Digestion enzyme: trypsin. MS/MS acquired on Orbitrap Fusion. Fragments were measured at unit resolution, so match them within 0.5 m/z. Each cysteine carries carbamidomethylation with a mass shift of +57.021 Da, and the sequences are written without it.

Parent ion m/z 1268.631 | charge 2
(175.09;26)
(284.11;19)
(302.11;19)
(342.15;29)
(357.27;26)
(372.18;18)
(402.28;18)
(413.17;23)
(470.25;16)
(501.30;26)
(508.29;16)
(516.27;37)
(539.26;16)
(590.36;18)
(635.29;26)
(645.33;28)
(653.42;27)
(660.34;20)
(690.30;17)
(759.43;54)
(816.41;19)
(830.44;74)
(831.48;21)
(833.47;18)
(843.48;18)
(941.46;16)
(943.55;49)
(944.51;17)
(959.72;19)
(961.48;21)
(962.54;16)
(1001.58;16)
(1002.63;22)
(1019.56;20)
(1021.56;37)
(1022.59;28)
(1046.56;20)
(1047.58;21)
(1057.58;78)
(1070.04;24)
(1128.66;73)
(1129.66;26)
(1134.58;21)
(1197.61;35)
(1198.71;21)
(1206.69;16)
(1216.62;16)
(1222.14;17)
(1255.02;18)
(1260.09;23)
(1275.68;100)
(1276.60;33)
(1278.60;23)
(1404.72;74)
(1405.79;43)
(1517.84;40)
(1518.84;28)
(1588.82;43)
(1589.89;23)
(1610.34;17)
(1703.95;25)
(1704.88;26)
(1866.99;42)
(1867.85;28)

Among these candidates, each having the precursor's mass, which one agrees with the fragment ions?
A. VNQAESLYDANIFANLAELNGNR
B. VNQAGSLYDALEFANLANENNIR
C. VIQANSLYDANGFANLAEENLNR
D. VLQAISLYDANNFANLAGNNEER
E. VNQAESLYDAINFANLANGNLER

Candidate B: VNQAGSLYDALEFANLANENNIR.

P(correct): 99%
Peak labels: 175.09 is y1, 342.15 is b3, 402.28 is y3, 413.17 is b4, 470.25 is b5, 516.27 is y4, 539.26 is b6-18, 645.33 is y5, 653.42 is b7-17, 759.43 is y6, 816.41 is b8-17, 830.44 is y7, 831.48 is y7 iso1, 833.47 is b8, 843.48 is y15-18^2+, 943.55 is y8, 944.51 is y8 iso1, 1001.58 is b10-18, 1002.63 is b10-17, 1019.56 is b10, 1057.58 is y9, 1128.66 is y10, 1129.66 is y10 iso1, 1275.68 is y11, 1276.60 is y11 iso1, 1404.72 is y12, 1405.79 is y12 iso1, 1517.84 is y13, 1518.84 is y13 iso1, 1588.82 is y14, 1589.89 is y14 iso1, 1703.95 is y15, 1704.88 is y15 iso1, 1866.99 is y16, 1867.85 is y16 iso1